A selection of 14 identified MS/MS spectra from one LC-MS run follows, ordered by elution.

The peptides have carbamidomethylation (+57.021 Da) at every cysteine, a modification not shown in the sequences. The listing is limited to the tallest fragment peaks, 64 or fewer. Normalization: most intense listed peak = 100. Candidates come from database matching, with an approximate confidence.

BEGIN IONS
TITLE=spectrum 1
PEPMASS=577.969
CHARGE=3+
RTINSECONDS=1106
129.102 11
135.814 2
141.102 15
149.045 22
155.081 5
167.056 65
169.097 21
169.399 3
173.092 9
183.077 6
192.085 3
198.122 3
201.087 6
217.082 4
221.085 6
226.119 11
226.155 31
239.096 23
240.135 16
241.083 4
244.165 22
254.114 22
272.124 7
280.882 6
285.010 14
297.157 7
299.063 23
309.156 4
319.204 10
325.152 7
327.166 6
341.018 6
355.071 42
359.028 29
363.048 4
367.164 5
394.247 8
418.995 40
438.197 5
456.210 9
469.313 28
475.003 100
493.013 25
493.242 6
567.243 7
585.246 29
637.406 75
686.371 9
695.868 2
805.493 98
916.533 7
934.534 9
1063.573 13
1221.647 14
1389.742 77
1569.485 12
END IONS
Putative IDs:
- EAAAPAASEEPAPAPKPK	near certain
Elemental formula: C76H122N20O26
Source protein: Translation elongation factor EF1B gamma (CAM1, A0A1D8PKC3)
Taxon: Candida albicans
Residues the ladder does not order: E1-A2, P5-A6, A7-S8, P11-A12, P13-A14, P15-K16, P17-K18
Peak identities: 129.102: y1-H2O; 141.102: internal AP-CO; 169.097: internal AP; 173.092: a2; 183.077: b2-H2O; 201.087: b2; 217.082: internal SE; 226.155: y2-H2O; 240.135: internal AAP; 244.165: y2; 254.114: b3-H2O; 272.124: b3; 319.204: y6++; 325.152: b4-H2O; 327.166: internal PAAS; 394.247: internal PAPK; 456.210: internal PAASE; 469.313: y4; 493.242: b6-H2O; 637.406: y6; 686.371: y14-H2O++; 805.493: y8; 916.533: y9-H2O; 934.534: y9; 1063.573: y10; 1221.647: y12; 1389.742: y14

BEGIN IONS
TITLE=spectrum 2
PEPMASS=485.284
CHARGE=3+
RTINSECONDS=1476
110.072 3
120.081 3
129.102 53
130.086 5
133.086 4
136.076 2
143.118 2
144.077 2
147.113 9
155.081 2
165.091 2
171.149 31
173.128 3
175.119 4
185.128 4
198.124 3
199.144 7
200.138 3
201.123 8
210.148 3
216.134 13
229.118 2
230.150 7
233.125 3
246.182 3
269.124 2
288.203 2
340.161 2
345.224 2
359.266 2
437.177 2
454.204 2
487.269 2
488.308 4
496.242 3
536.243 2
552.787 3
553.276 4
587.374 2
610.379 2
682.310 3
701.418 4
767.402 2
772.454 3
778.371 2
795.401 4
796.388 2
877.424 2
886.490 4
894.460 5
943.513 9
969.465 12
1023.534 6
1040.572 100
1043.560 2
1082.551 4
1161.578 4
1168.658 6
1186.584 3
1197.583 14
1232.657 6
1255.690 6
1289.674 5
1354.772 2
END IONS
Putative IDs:
- VVSKPGNANVELVK	near certain
Elemental formula: C64H112N18O20
Source protein: Mam33p (MAM33, A0A1D8PRG4)
Taxon: Candida albicans
Residues the ladder does not order: none
Peak identities: 129.102: y1-H2O; 130.086: y1-NH3; 147.113: y1; 155.081: internal PG; 171.149: a2; 198.124: internal SK-H2O; 199.144: b2; 201.123: internal VE-CO; 216.134: internal SK; 229.118: internal VE; 246.182: y2; 269.124: internal PGN; 340.161: internal PGNA; 359.266: y3; 454.204: internal PGNAN; 488.308: y4; 553.276: internal PGNANV; 587.374: y5; 701.418: y6; 772.454: y7; 886.490: y8; 943.513: y9; 1023.534: y10-NH3; 1040.572: y10; 1168.658: y11; 1255.690: y12; 1354.772: y13

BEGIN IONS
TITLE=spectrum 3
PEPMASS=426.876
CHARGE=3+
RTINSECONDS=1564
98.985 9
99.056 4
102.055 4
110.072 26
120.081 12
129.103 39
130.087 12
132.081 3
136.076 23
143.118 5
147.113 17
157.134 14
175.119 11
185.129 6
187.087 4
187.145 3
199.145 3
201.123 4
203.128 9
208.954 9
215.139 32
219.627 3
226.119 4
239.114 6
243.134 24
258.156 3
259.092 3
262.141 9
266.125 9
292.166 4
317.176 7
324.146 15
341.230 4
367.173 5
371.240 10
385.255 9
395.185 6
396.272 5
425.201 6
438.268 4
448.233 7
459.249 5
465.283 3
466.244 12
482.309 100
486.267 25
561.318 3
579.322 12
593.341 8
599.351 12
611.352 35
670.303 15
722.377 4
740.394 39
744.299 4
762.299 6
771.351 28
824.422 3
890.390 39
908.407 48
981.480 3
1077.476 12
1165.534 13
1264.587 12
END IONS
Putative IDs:
- LAWHTSGTYDK	near certain
Elemental formula: C58H83N15O18
Source protein: Cytochrome c peroxidase, mitochondrial (CCP1, Q5AEN1)
Taxon: Candida albicans
Residues the ladder does not order: S6-T8
Peak identities: 110.072: Imm-H; 129.103: y1-H2O; 130.087: y1-NH3; 136.076: Imm-Y; 147.113: y1; 157.134: a2; 185.129: b2; 262.141: y2; 395.185: internal AWH; 425.201: y3; 670.303: y6; 771.351: y7; 890.390: y8-H2O; 908.407: y8; 1077.476: y9-NH3; 1165.534: y10
Probably mixed in: IEEPPIR [z=2] - 175.119: y1; 243.134: b2; 385.255: y3; 482.309: y4; 611.352: y5; 740.394: y6

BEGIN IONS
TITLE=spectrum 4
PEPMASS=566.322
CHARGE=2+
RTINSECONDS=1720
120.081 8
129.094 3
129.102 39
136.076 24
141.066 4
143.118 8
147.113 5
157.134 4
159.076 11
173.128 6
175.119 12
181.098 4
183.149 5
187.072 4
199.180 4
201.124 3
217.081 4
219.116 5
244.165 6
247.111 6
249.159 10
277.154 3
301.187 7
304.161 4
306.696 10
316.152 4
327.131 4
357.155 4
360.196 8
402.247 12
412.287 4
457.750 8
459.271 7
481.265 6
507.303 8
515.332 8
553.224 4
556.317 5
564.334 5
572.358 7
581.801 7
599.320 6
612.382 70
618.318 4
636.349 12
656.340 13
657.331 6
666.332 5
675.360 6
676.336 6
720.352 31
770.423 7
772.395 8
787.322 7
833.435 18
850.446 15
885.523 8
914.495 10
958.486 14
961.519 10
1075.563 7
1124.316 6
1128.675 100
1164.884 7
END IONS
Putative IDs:
- GIKLSISEER	very likely
Elemental formula: C48H86N14O17
Residues the ladder does not order: G1-I2, S5-E8
Peak identities: 143.118: a2; 175.119: y1; 304.161: y2; 412.287: b4; 481.265: y8++; 720.352: y6; 833.435: y7

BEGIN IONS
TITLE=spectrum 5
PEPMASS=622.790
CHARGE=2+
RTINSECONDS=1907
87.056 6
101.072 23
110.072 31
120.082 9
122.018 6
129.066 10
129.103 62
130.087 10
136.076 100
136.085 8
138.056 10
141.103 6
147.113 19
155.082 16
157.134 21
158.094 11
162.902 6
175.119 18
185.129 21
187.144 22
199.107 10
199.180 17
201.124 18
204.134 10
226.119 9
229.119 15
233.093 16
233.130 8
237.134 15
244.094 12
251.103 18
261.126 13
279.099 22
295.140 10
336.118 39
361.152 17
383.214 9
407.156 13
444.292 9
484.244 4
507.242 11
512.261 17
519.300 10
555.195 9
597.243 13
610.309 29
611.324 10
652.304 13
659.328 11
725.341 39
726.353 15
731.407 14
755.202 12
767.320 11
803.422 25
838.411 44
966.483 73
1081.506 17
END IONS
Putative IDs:
- YDGALDCFRK	near certain
Elemental formula: C54H81N15O17S
Source protein: ADP/ATP translocase (PET9, Q5A516)
Taxon: Candida albicans
Residues the ladder does not order: C7-R9
Peak identities: 101.072: internal GA-CO; 120.082: Imm-F; 129.066: internal GA; 129.103: y1-H2O; 130.087: y1-NH3; 136.076: Imm-Y; 147.113: y1; 157.134: internal AL-CO; 185.129: internal AL; 201.124: internal LD-CO; 229.119: internal LD; 244.094: internal DGA; 251.103: a2; 279.099: b2; 336.118: b3; 407.156: b4; 610.309: y4; 725.341: y5; 838.411: y6; 966.483: y8; 1081.506: y9

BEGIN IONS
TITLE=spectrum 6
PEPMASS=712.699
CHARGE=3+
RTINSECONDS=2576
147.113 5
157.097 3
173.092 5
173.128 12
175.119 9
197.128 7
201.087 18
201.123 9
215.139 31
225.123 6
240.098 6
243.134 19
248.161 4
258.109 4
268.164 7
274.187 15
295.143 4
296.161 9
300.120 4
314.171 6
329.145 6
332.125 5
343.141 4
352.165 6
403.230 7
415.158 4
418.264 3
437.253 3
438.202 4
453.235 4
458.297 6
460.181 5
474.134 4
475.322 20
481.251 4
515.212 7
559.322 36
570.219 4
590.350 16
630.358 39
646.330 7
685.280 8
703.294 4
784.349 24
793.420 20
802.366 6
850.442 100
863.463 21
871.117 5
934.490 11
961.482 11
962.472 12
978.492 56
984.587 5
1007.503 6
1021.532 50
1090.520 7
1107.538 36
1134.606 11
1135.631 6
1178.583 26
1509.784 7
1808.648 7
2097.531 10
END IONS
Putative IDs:
- ISPSDQSSTVISASWDKTVK	very likely
Elemental formula: C92H150N24O34
Source protein: Small ribosomal subunit protein RACK1 (ASC1, P83774)
Taxon: Candida albicans
Residues the ladder does not order: I1-S2, P3-S8, T9-V10, S14-W15, K17-V19
Peak identities: 147.113: y1; 173.128: a2; 201.123: b2; 300.120: internal PSD; 458.297: y4-NH3; 460.181: internal ASWD; 475.322: y4; 515.212: internal PSDQS; 590.350: y5; 784.349: b8-H2O; 802.366: b8; 863.463: y7; 934.490: y8; 1021.532: y9; 1134.606: y10

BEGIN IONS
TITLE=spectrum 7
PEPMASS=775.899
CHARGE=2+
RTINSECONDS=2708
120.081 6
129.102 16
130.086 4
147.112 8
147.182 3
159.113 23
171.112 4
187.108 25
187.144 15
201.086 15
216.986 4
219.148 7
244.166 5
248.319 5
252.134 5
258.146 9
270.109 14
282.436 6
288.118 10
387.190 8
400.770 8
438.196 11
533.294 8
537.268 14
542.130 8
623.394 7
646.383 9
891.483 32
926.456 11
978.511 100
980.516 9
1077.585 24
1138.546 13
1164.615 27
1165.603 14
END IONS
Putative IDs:
- SVAESVSSSALSEAVK	near certain
Elemental formula: C64H111N17O27
Source protein: Cytochrome b-c1 complex subunit 2, mitochondrial (QCR2, P83782)
Taxon: Candida albicans
Residues the ladder does not order: S1-V2, S8-A10, S12-V15
Peak identities: 129.102: y1-H2O; 130.086: y1-NH3; 147.112: y1; 159.113: a2; 171.112: internal VA; 187.108: b2; 201.086: internal AE; 258.146: b3; 270.109: internal AES-H2O; 288.118: internal AES; 387.190: b4; 533.294: y5; 646.383: y6; 891.483: y9; 978.511: y10; 1077.585: y11; 1164.615: y12

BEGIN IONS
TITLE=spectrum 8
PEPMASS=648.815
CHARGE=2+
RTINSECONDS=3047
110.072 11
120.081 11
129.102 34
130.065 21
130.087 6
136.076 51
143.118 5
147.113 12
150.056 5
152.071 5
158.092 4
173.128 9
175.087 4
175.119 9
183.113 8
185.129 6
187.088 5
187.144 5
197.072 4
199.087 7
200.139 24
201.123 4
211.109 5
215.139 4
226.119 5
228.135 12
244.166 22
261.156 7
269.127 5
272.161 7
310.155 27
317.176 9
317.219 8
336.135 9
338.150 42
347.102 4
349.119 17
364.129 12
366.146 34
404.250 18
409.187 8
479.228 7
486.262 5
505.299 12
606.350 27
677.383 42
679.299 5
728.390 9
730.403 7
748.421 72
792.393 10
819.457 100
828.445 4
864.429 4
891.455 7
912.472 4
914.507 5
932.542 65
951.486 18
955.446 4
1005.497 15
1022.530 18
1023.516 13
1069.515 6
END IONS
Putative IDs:
- NLNYLEDIM[Oxidation]R	very likely
Elemental formula: C55H89N15O19S
Source protein: glutathione transferase (GTT11, A0A1D8PJR2)
Taxon: Candida albicans
Residues the ladder does not order: N1-L2, E6-M9
Peak identities: 136.076: Imm-Y; 158.092: y1-NH3; 175.119: y1; 200.139: a2; 211.109: b2-NH3; 228.135: b2; 679.299: y5; 728.390: y6-CH4SO; 792.393: y6; 891.455: y7-CH4SO; 955.446: y7; 1005.497: y8-CH4SO; 1069.515: y8

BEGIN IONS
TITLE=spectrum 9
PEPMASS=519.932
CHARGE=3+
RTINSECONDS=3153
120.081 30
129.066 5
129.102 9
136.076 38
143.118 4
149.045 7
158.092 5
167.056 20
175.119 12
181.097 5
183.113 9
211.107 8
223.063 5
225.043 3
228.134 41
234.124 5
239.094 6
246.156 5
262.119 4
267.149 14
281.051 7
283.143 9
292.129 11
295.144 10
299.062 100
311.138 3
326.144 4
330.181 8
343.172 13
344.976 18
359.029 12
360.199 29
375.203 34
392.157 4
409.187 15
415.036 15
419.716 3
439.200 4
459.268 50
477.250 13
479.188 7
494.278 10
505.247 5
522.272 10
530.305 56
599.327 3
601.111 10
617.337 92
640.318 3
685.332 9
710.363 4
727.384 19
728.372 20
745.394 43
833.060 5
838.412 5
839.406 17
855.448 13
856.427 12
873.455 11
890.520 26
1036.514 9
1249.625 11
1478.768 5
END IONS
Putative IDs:
- LNFFYQQSAVNAR	near certain
Elemental formula: C71H104N20O20
Source protein: Mitochondrial outer membrane protein porin (POR1, P83781)
Taxon: Candida albicans
Residues the ladder does not order: L1-N2
Peak identities: 120.081: Imm-F; 136.076: Imm-Y; 158.092: y1-NH3; 175.119: y1; 211.107: b2-NH3; 228.134: b2; 234.124: internal NF-CO; 246.156: y2; 262.119: internal NF; 267.149: internal FF-CO; 283.143: internal FY-CO; 292.129: internal YQ; 295.144: internal FF; 311.138: internal FY; 343.172: y3-NH3; 360.199: y3; 375.203: b3; 409.187: internal NFF; 439.200: internal FYQ; 459.268: y4; 494.278: a4; 505.247: b4-NH3; 522.272: b4; 530.305: y5; 599.327: y6-H2O; 617.337: y6; 685.332: b5; 727.384: y7-H2O; 728.372: y7-NH3; 745.394: y7; 855.448: y8-H2O; 856.427: y8-NH3; 873.455: y8; 1036.514: y9

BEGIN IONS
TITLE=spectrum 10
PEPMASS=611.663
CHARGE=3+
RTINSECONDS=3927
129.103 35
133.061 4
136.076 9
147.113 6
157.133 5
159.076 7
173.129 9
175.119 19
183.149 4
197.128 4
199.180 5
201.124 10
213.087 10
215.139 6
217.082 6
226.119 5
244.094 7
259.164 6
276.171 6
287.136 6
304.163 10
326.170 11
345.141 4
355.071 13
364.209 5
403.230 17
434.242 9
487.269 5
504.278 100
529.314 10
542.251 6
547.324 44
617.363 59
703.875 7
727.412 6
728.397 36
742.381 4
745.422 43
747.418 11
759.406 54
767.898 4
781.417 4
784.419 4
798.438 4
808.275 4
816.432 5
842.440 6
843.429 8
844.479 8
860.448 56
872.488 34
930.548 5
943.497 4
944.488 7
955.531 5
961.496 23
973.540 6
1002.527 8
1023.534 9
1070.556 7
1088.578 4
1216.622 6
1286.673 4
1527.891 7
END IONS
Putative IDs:
- TGFKIPDLTDQLTVER	near certain
Elemental formula: C81H133N21O27
Source protein: Translation machinery-associated protein 16 (CAALFM_C109330WA, Q5APH1)
Taxon: Candida albicans
Residues the ladder does not order: T1-G2, F3-K4, P6-D7
Peak identities: 159.076: b2; 173.129: internal TV-CO; 175.119: y1; 197.128: internal LT-H2O; 201.124: internal TV; 213.087: internal PD; 215.139: internal LT; 217.082: internal TD; 244.094: internal DQ; 276.171: internal FK; 287.136: y2-NH3; 304.163: y2; 326.170: internal IPD; 345.141: internal TDQ; 364.209: y6-H2O++; 403.230: y3; 434.242: b4; 487.269: b9++; 504.278: y4; 529.314: b5-H2O; 542.251: internal PDLTD; 547.324: b5; 617.363: y5; 727.412: y6-H2O; 728.397: y6-NH3; 742.381: b7-NH3; 745.422: y6; 759.406: b7; 842.440: y7-H2O; 843.429: y7-NH3; 860.448: y7; 872.488: b8; 955.531: b9-H2O; 961.496: y8; 973.540: b9; 1070.556: b10-H2O; 1216.622: b11

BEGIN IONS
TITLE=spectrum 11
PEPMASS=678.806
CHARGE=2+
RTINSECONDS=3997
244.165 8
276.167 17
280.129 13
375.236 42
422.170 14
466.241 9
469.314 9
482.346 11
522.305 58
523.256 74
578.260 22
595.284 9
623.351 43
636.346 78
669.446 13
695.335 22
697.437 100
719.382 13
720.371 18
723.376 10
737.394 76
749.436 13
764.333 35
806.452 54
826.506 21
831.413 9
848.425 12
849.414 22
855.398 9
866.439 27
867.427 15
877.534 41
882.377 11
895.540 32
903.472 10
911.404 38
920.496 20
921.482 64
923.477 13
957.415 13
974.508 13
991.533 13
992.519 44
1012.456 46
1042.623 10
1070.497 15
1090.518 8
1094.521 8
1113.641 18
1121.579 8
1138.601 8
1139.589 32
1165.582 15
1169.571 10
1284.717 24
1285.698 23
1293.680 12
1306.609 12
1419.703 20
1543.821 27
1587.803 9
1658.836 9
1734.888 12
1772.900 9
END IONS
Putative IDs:
- SAWTFWGVCDK	very likely
Elemental formula: C63H85N15O17S
Source protein: Protein SUR7 (SUR7, Q5A4M8)
Taxon: Candida albicans
Residues the ladder does not order: S1-W3, G7-V8, C9-K11
Peak identities: 422.170: y3; 578.260: y5; 764.333: y6; 911.404: y7; 1012.456: y8
Probably mixed in: IRLVSQPTFANGLIGGFSR [z=3] - 466.241: y4; 482.346: b4; 636.346: y6; 697.437: b6; 806.452: y8; 895.540: b8; 920.496: y9; 991.533: y10; 1113.641: b10; 1138.601: y11

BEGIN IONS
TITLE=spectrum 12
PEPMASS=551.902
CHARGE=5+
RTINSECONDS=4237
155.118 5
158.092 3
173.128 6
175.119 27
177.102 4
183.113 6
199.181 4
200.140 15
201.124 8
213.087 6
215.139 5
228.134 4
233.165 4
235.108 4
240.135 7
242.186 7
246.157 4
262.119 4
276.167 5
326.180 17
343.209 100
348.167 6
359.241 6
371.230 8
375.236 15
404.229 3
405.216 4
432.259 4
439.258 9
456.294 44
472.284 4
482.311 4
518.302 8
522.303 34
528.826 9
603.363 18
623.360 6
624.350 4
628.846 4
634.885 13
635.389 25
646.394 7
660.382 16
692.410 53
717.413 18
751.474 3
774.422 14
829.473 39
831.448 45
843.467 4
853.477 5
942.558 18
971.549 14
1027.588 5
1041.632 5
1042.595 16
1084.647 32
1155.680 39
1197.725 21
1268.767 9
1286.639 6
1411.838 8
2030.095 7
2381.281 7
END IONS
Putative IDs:
- NLEEIKKCDDVEKLVLHGLYALR	very likely
Elemental formula: C122H203N33O37S
Source protein: Proteasome subunit alpha type (PRE5, A0A1D8PRH6)
Taxon: Candida albicans
Residues the ladder does not order: N1-L2, E3-V11, E12-L14, A21-L22
Peak identities: 158.092: y1-NH3; 175.119: y1; 200.140: a2; 228.134: b2; 359.241: y3; 371.230: internal EIK; 405.216: internal GLYA; 522.303: y4; 635.389: y5; 692.410: y6; 829.473: y7; 843.467: y21+++; 942.558: y8; 1041.632: y9; 1411.838: y12; 2381.281: y20-H2O

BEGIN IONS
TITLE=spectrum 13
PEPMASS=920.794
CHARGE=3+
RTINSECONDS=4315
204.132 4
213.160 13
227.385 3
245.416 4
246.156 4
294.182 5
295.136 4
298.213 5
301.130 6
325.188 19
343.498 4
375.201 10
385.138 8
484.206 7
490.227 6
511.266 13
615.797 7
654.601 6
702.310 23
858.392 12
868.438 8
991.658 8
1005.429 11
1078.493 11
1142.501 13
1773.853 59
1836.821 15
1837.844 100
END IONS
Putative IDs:
- VITPINWVPGDDVLVHM[Oxidation]GVPDDEAR	very likely
Elemental formula: C122H190N32O39S
Source protein: Thioredoxin peroxidase (PRX1, Q5A5A0)
Taxon: Candida albicans
Residues the ladder does not order: V1-I2, T3-V8, P9-V15, G18-V19, P20-D21, A24-R25
Peak identities: 213.160: b2; 246.156: y2; 301.130: internal NW; 325.188: internal PIN; 375.201: y3; 385.138: internal PGDD; 484.206: internal PGDDV; 490.227: y4; 511.266: internal PINW; 702.310: y6; 858.392: y8; 1005.429: y9; 1078.493: y10-CH4SO; 1142.501: y10; 1773.853: y17-CH4SO; 1837.844: y17

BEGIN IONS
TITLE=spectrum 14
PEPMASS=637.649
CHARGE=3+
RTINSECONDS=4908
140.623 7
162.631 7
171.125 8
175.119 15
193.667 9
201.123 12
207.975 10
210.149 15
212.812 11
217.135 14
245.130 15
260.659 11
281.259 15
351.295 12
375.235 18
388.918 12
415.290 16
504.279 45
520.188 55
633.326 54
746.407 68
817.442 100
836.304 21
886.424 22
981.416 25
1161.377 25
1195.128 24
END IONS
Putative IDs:
- FSINPFCDIALEESLR	very likely
Elemental formula: C85H131N21O27S
Source protein: Probable electron transfer flavoprotein subunit beta (CAALFM_CR09510CA, A0A1D8PTZ6)
Taxon: Candida albicans
Residues the ladder does not order: F1-D8, S14-L15
Peak identities: 175.119: y1; 201.123: internal SI; 217.135: internal PF-CO; 245.130: internal PF; 375.235: y3; 504.279: y4; 520.188: internal PFCD; 633.326: y5; 746.407: y6; 817.442: y7; 981.416: b8

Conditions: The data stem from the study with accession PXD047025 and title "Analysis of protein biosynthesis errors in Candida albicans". The origin of the sample is Candida albicans. The study develops mass spectrometry and bioinformatics pipelines to detect low-level amino acid misincorporation across the Candida albicans proteome. It compares a wild-type strain with an engineered strain that misincorporates leucine at high levels at CUG codons. Each lysate was split into 8 gel fractions, and the fractions were reinjected using exclusion lists. Sample conditions: strain: T0; genotype: wild type; material: cells; medium: YPD; time: exponential phase (OD 1.0-1.5). Cleaved with trypsin. Run on Q Exactive.